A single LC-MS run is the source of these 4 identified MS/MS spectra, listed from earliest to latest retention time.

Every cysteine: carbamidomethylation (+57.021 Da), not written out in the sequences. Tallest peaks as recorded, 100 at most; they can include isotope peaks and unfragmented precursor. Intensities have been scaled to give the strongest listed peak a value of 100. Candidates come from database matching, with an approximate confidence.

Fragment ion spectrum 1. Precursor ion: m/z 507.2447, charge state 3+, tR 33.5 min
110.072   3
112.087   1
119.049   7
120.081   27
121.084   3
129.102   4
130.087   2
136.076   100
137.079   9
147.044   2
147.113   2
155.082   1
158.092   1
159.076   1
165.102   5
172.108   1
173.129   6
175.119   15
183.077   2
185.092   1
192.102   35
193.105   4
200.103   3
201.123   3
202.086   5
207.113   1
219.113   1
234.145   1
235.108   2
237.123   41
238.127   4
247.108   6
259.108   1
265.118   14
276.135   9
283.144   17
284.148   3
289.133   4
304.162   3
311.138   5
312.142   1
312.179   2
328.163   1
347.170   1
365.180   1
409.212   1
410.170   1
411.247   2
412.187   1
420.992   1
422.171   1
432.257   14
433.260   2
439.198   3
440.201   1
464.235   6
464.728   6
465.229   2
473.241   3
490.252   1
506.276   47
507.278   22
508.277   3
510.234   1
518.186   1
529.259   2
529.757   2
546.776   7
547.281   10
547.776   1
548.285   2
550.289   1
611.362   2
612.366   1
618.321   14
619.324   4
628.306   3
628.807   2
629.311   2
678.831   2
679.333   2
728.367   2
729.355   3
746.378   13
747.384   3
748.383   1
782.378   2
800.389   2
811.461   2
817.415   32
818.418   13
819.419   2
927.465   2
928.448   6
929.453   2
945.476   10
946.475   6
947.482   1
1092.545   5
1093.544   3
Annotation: y1 +R at 175.119, y2 +E at 304.162, y3 +K at 432.257, y4 +D at 547.281, y5 +A at 618.321, y6 +Q at 746.378, y7 +A at 817.415, y7 2+ at 409.212, y8 +Q at 945.476, y8 2+ at 473.241, y9 +F at 1092.545, y9 2+ at 546.776, y10 2+ +Y at 628.306, y11 2+ +T at 678.831, b2 +YT at 265.118, y1-NH3 at 158.092, y6-H2O at 728.367, y6-NH3 at 729.355, y6-NH3 2+ at 365.180, y7-NH3 at 800.389, y8-H2O at 927.465, y8-NH3 at 928.448, y8-H2O 2+ at 464.235, y8-NH3 2+ at 464.728, b2-H2O at 247.108, b3-H2O at 410.170, a2 at 237.123, QA-CO internal at 172.108, QA internal at 200.103, FQ internal at 276.135, YF-CO internal at 283.144, YF internal at 311.138, QAQ internal at 328.163, FQA internal at 347.170, TYF internal at 412.187, YFQ internal at 439.198, YFQA internal at 510.234, imm R-NH3 at 112.087, imm F at 120.081, imm Y at 136.076, imm F iso1 at 121.084, imm Y iso1 at 137.079, a2 iso1 at 238.127, YF-CO internal iso1 at 284.148, YF internal iso1 at 312.142, y3 iso1 at 433.260, YFQ internal iso1 at 440.201, y8-NH3 2+ iso1 at 465.229, y4 iso1 at 548.285, y5 iso1 at 619.324, y10 2+ iso1 at 628.807, y10 2+ iso2 at 629.311, y11 2+ iso1 at 679.333, y6 iso1 at 747.384, y6 iso2 at 748.383, y7 iso1 at 818.418, y7 iso2 at 819.419, y8-NH3 iso1 at 929.453, y8 iso1 at 946.475, y8 iso2 at 947.482, y9 iso1 at 1093.544
Potential peptides: {"YTYFQAQADKER": "99%"}
Measured neutral mass: 1518.712 Da

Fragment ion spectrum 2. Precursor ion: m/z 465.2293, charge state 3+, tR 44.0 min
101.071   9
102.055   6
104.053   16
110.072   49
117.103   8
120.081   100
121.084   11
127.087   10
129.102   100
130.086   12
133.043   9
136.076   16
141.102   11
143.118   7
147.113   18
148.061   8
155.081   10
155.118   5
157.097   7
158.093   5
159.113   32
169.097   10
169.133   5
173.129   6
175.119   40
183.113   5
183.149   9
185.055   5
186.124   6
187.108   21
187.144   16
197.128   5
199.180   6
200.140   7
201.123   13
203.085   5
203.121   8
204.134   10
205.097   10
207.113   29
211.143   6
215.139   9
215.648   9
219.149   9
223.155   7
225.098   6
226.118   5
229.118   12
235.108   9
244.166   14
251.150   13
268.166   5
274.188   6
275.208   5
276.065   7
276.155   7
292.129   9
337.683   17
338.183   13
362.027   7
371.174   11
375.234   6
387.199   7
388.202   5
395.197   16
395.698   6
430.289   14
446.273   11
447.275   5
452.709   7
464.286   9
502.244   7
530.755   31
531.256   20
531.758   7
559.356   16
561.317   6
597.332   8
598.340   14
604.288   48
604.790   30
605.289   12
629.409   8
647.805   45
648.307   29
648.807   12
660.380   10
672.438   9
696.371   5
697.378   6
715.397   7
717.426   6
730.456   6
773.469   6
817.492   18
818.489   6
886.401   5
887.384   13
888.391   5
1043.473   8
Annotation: y1 +R at 175.119, y2 +V at 274.188, y3 +R at 430.289, y3 2+ at 215.648, y5 2+ +ED at 337.683, y6 2+ +D at 395.197, y7 2+ +D at 452.709, y8 2+ +V at 502.244, y9 2+ +G at 530.755, y10 2+ +F at 604.288, y11 2+ +S at 647.805, b2 +VS at 187.108, y1-NH3 at 158.093, y7-H2O at 886.401, y7-NH3 at 887.384, y9-NH3 at 1043.473, b2-H2O at 169.097, a2 at 159.113, SFG internal at 292.129, imm E at 102.055, imm F at 120.081, imm F iso1 at 121.084, y5 2+ iso1 at 338.183, y6 2+ iso1 at 395.698, y9 2+ iso1 at 531.256, y9 2+ iso2 at 531.758, y10 2+ iso1 at 604.790, y10 2+ iso2 at 605.289, y11 2+ iso1 at 648.307, y11 2+ iso2 at 648.807, y7-NH3 iso1 at 888.391
Potential peptides: {"VSFGVDDEDRVR": "99%"}
Measured neutral mass: 1392.666 Da

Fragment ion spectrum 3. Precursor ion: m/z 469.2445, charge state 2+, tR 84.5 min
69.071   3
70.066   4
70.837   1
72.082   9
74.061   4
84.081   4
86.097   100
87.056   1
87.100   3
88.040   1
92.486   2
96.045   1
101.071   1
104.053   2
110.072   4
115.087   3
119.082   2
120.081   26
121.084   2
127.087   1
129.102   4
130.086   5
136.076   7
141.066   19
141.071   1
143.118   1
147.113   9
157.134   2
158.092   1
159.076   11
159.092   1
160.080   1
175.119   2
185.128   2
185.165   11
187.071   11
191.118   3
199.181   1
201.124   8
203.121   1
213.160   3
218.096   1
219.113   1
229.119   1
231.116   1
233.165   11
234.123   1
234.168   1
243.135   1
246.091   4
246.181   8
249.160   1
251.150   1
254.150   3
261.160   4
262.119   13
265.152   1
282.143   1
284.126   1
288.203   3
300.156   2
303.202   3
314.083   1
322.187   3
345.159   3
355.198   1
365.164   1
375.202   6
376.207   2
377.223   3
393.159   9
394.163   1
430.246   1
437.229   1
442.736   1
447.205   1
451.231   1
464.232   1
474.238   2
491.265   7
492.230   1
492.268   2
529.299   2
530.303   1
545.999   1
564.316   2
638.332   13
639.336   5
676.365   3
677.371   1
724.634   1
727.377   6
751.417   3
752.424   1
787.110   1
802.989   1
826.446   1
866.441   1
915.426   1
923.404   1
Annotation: y1 +K at 147.113, y2 +V at 246.181, y3 +M at 377.223, y4 +N at 491.265, y5 +F at 638.332, y6 +I at 751.417, y7 +D at 866.441, b2 +AD at 187.071, b3 +I at 300.156, y1-H2O at 129.102, y1-NH3 at 130.086, y4-NH3 at 474.238, b3-H2O at 282.143, a2 at 159.076, DI-CO internal at 201.124, MV-CO internal at 203.121, NM-CO internal at 218.096, DI internal at 229.119, MV internal at 231.116, IF-CO internal at 233.165, FN-CO internal at 234.123, NM internal at 246.091, IF internal at 261.160, FN internal at 262.119, NMV internal at 345.159, IFN internal at 375.202, FNM internal at 393.159, FNMV internal at 492.230, imm V at 72.082, imm K-NH3 at 84.081, imm L/I at 86.097, imm N at 87.056, imm D at 88.040, imm M at 104.053, imm F at 120.081, imm L/I iso1 at 87.100, imm F iso1 at 121.084, a2 iso1 at 160.080, IF-CO internal iso1 at 234.168, IFN internal iso1 at 376.207, FNM internal iso1 at 394.163, y4 iso1 at 492.268, y5 iso1 at 639.336, y6 iso1 at 752.424
Potential peptides: {"ADIFNMVK": "99%"}
Measured neutral mass: 936.474 Da

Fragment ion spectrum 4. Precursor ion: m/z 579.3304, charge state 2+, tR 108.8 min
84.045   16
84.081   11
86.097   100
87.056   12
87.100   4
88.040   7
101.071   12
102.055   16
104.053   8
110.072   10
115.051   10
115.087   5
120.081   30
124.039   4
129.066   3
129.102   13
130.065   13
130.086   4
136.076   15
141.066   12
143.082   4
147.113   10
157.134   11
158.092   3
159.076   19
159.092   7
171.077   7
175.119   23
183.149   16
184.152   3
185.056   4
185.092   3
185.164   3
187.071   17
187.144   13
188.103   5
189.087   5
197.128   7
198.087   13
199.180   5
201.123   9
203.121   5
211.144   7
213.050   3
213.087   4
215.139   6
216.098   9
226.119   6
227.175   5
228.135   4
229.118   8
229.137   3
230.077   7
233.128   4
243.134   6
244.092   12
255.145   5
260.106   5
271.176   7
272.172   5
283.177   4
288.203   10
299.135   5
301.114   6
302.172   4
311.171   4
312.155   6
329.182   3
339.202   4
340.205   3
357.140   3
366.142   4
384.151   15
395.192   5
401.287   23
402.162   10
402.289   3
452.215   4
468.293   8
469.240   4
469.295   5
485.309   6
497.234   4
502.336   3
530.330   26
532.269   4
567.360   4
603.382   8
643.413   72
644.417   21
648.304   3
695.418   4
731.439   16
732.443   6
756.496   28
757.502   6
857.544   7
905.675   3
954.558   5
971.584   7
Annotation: y1 +R at 175.119, y2 +L at 288.203, y3 +I at 401.287, y4 +E at 530.330, y5 +L at 643.413, y6 +I at 756.496, y7 +T at 857.544, y8 +N at 971.584, b2 +GE at 187.071, b3 +N at 301.114, b4 +T at 402.162, y1-NH3 at 158.092, y2-NH3 at 271.176, y8-NH3 at 954.558, b4-H2O at 384.151, b5-H2O at 497.234, a2 at 159.076, TI-CO internal at 187.144, NT-CO internal at 188.103, TI-H2O internal at 197.128, NT-H2O internal at 198.087, IL-CO internal at 199.180, TI internal at 215.139, NT internal at 216.098, IL internal at 227.175, LE internal at 243.134, EN internal at 244.092, NTI-H2O internal at 311.171, NTI internal at 329.182, imm E-H2O at 84.045, imm L/I at 86.097, imm N at 87.056, imm E at 102.055, imm L/I iso1 at 87.100, y3 iso1 at 402.289, y5 iso1 at 644.417, y6 iso1 at 757.502
Potential peptides: {"GENTILEILR": "99%"}
Measured neutral mass: 1156.646 Da

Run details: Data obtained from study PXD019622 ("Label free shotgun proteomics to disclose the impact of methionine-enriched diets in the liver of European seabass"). The sample is from Dicentrarchus labrax. Recorded for this sample: material: liver; time: 85 days of feeding. The digest was prepared with trypsin. Which instrument? Q Exactive.